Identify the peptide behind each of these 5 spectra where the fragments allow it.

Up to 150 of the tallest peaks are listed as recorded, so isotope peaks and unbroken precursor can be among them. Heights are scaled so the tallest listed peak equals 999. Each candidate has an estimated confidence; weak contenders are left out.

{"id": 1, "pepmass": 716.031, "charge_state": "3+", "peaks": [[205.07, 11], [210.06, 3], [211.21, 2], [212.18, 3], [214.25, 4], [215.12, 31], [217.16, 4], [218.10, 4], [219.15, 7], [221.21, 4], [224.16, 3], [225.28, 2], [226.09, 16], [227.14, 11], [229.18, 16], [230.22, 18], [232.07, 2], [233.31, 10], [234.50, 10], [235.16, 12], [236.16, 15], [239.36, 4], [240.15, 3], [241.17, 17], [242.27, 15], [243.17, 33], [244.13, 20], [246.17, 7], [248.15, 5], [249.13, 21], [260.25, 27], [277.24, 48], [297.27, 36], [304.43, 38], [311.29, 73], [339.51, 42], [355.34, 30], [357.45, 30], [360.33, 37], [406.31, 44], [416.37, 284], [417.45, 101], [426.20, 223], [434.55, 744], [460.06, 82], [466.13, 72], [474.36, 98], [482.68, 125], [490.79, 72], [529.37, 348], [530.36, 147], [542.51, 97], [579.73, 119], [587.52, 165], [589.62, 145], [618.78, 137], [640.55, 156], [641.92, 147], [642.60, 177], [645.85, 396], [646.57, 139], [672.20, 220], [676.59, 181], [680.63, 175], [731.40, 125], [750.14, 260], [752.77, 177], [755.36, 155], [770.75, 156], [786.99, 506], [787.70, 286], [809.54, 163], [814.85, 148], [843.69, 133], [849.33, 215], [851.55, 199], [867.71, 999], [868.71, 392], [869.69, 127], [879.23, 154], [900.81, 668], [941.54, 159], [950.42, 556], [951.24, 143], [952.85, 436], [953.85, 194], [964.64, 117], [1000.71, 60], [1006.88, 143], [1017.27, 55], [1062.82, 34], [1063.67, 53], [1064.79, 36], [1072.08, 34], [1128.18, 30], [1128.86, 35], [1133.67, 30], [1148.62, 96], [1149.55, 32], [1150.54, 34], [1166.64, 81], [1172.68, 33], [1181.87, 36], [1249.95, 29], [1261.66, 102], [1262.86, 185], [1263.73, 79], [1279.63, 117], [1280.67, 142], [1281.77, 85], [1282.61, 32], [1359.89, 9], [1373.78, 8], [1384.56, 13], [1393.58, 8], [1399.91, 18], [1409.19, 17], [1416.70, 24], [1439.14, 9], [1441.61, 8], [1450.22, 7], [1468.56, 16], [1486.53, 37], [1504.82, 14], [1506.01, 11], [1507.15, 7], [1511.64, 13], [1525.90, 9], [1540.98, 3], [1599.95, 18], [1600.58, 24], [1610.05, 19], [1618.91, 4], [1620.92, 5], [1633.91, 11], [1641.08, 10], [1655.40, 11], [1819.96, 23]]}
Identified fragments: 416.37 y4 | 529.37 y5 | 642.60 y6 | 357.45 y7^2+ | 770.75 y8 | 867.71 y9 | 434.55 y9^2+ | 490.79 y10^2+ | 676.59 y13^2+ | 750.14 y14^2+ | 814.85 y15^2+ | 879.23 y16^2+ | 952.85 y17^2+ | 243.17 b2 | 1166.64 b9 | 1279.63 b10 | 640.55 b10^2+ | 809.54 b14^2+ | 1148.62 b9-H2O | 1261.66 b10-H2O | 215.12 a2 | 752.77 b13^2+ or y8-H2O | 417.45 y4 M+1 | 530.36 y5 M+1 | 868.71 y9 M+1 | 1149.55 b9-H2O M+1
Best match: ELFEEFDSFLPGAIIGIAR with a sodium ion in place of a proton (+21.982 Da); the site is not settled
Probability correct: 0.90
Other candidates: none close

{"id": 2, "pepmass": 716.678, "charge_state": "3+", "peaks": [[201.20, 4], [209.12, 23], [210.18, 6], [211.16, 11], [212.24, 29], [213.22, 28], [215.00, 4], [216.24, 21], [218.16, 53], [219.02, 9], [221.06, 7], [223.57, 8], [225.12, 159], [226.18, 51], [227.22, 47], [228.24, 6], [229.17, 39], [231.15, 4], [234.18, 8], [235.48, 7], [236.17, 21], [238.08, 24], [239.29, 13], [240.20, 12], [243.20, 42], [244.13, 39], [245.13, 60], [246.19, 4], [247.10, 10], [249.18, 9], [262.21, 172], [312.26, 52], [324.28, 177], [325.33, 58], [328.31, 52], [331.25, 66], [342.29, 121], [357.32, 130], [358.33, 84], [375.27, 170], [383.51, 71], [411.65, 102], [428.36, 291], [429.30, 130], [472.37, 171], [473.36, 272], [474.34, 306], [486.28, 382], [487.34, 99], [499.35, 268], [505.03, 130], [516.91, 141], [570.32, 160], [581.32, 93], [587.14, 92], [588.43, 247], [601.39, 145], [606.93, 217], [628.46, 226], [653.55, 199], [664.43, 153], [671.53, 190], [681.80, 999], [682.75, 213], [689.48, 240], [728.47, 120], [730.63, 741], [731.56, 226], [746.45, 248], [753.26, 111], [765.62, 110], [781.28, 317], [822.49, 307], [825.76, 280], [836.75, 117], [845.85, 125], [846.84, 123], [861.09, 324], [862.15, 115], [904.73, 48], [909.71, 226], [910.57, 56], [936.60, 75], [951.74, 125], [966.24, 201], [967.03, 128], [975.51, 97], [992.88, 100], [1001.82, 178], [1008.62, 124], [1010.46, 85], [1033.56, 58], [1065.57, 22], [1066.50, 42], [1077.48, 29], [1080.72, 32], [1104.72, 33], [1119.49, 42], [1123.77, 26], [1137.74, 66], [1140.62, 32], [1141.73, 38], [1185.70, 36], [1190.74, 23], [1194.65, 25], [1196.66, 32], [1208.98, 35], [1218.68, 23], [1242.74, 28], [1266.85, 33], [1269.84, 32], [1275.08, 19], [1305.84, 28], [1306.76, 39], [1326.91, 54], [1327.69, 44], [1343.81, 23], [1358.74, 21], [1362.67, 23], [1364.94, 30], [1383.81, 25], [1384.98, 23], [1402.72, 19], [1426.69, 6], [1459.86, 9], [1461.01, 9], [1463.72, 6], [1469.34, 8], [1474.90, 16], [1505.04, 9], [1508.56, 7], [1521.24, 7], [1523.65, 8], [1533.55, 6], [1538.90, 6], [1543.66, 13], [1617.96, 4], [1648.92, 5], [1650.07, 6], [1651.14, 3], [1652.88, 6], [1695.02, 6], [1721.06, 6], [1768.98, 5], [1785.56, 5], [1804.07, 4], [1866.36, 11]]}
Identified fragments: 218.16 y2 | 428.36 y4 | 499.35 y5 | 628.46 y6 | 765.62 y7 | 383.51 y7^2+ | 822.49 y8 | 1008.62 y10 | 505.03 y10^2+ | 1194.65 y11 | 1362.67 y13 | 681.80 y13^2+ | 730.63 y14^2+ | 781.28 y15^2+ | 845.85 y16^2+ | 216.24 b3 | 588.43 b6 | 689.48 b7 | 1140.62 b11 | 1383.81 b14 | 825.76 b16^2+ | 861.09 b17^2+ | 966.24 b19^2+ | 1001.82 b20^2+ | 570.32 b6-H2O | 936.60 b10-H2O | 606.93 y17^3+ or b18^3+ | 909.71 y17^2+ or b18^2+ | 1384.98 b14 M+1
Best match: ASGDKETPPAE[Carbamidomethyl]GEGHEAPIAK
Probability correct: 0.60
Other candidates: none of these 0.40

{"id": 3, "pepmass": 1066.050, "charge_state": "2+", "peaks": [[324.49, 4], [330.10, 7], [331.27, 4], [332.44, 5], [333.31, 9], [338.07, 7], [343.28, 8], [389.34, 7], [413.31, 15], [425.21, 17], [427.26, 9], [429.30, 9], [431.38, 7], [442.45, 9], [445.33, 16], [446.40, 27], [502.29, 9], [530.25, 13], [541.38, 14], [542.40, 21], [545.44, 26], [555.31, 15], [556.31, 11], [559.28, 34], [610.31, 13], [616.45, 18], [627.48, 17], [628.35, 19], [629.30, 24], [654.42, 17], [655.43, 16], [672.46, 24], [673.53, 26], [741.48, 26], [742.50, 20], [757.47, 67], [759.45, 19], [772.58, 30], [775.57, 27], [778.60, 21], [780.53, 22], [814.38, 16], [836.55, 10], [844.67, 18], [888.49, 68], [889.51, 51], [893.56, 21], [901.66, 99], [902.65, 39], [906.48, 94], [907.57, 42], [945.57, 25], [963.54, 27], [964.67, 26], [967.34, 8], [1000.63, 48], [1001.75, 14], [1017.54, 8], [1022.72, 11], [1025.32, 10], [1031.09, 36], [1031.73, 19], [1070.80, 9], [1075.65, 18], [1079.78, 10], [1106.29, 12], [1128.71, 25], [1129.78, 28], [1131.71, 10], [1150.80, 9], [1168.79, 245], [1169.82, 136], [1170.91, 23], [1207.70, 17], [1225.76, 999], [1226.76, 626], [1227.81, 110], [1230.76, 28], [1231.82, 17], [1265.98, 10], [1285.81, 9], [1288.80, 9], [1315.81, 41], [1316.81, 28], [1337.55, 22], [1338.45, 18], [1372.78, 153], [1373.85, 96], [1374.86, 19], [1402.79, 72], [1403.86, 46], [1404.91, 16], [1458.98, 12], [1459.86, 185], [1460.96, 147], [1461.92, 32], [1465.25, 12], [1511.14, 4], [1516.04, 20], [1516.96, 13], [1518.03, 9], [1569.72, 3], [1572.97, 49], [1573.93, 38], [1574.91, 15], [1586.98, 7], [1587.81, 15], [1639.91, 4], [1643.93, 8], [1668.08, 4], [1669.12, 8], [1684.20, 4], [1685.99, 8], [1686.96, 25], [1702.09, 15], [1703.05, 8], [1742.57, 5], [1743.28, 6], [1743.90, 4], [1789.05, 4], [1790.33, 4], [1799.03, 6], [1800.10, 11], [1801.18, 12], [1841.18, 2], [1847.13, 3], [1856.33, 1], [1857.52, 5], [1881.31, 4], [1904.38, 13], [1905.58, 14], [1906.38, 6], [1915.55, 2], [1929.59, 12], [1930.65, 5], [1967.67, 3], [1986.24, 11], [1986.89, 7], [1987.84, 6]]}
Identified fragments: 446.40 y3 | 545.44 y4 | 673.53 y5 | 772.58 y6 | 901.66 y7 | 1000.63 y8 | 1128.71 y10 | 1225.76 y11 | 1372.78 y12 | 1459.86 y13 | 1572.97 y14 | 559.28 b5 | 672.46 b6 | 906.48 b8 | 1230.76 b12 | 542.40 b5-NH3 | 741.48 b7-H2O | 888.49 b8-H2O | 902.65 y7 M+1 | 907.57 b8 M+1 | 1001.75 y8 M+1 | 1226.76 y11 M+1 | 1231.82 b12 M+1 | 1373.85 y12 M+1 | 1460.96 y13 M+1 | 1573.93 y14 M+1
Best match: VQDSEISFPAGVEVQVLE[Carbamidomethyl]K
Probability correct: 0.65
Other candidates: VQDSEISFPAGVEVQVLEK[Carbamidomethyl] 0.05; none of these 0.30

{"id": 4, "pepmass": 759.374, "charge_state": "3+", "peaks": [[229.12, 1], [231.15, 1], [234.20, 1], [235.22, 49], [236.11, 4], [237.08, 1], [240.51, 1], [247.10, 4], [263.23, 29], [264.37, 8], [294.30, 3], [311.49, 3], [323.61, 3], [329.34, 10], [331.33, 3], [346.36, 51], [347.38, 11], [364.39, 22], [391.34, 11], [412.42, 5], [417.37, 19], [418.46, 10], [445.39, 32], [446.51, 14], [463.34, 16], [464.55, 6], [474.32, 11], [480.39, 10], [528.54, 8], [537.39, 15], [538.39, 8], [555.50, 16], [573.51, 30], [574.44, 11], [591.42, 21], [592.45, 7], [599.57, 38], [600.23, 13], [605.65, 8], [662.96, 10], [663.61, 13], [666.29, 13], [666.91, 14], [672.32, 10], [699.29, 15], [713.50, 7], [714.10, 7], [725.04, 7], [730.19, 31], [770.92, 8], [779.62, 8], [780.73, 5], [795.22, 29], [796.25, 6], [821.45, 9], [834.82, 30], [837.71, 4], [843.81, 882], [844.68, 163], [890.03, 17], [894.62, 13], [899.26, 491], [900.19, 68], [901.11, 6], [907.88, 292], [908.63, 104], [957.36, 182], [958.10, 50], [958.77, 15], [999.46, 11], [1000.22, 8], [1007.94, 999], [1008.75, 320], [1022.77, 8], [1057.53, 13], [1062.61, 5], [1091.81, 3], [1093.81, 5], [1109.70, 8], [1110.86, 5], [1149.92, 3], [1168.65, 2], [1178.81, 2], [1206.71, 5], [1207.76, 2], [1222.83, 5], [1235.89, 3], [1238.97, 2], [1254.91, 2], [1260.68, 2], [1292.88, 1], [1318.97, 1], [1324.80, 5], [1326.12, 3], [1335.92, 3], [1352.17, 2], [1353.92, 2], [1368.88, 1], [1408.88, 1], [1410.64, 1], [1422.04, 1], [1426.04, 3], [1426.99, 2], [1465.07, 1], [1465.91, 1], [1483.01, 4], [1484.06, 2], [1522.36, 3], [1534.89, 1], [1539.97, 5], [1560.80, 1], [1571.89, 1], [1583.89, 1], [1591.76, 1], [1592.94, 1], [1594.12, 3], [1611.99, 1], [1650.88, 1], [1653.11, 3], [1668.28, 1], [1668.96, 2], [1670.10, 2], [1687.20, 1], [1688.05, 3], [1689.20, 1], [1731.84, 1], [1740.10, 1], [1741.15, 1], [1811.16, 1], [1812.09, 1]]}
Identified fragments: 795.22 y13^2+ | 843.81 y14^2+ | 907.88 y15^2+ | 957.36 y16^2+ | 1007.94 y17^2+ | 263.23 b2 | 364.39 b3 | 591.42 b5 | 899.26 b16^2+ | 346.36 b3-H2O | 445.39 b4-H2O | 573.51 b5-H2O | 235.22 a2 | 574.44 b5-H2O M+1 | 592.45 b5 M+1
Best match: YVTVQPYTSQSKDEIGFE[Carbamidomethyl]K
Probability correct: 0.30
Other candidates: YVTVQPYTSQSKDE[Carbamidomethyl]IGFEK 0.20; YVTVQPYTSQSKD[Carbamidomethyl]EIGFEK 0.20; none of these 0.30

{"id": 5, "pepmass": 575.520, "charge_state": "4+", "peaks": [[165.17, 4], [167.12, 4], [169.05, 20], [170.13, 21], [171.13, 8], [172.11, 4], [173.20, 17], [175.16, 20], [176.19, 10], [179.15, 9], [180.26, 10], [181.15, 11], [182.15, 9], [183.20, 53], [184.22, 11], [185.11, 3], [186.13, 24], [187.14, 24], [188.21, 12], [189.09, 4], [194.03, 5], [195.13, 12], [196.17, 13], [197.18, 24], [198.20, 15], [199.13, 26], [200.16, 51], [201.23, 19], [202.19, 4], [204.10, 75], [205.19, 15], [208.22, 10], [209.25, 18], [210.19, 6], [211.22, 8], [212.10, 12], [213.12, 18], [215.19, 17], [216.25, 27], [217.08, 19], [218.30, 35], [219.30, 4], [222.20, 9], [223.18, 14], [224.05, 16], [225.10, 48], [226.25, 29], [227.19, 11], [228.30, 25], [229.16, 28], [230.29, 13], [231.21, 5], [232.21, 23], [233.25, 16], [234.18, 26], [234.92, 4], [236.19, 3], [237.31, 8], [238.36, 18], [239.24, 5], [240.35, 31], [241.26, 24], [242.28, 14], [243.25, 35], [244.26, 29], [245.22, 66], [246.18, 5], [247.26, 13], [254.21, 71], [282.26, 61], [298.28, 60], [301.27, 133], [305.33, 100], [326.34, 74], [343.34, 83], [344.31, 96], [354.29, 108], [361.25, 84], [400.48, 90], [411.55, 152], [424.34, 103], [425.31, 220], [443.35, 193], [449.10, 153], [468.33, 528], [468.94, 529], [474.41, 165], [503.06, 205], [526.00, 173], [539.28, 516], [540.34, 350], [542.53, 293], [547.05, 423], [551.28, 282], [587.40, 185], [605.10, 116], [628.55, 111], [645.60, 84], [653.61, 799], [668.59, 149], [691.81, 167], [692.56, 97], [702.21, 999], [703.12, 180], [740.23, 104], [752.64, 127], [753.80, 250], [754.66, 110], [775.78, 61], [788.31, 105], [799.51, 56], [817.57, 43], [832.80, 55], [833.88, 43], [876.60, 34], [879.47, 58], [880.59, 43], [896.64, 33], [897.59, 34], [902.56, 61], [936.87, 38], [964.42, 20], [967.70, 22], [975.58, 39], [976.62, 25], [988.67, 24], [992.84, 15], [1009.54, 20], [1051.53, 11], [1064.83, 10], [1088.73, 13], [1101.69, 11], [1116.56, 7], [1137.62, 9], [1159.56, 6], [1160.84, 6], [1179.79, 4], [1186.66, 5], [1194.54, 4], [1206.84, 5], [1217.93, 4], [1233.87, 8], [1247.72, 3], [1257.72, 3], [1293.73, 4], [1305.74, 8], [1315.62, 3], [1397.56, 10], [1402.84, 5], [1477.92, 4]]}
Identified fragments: nothing assigned
Best match: no reliable match

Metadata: Sample source (organism): Homo sapiens. The digestion used trypsin. The peptides were measured on LTQ Orbitrap Velos. Low-resolution MS/MS; allow 0.5 m/z on fragment masses.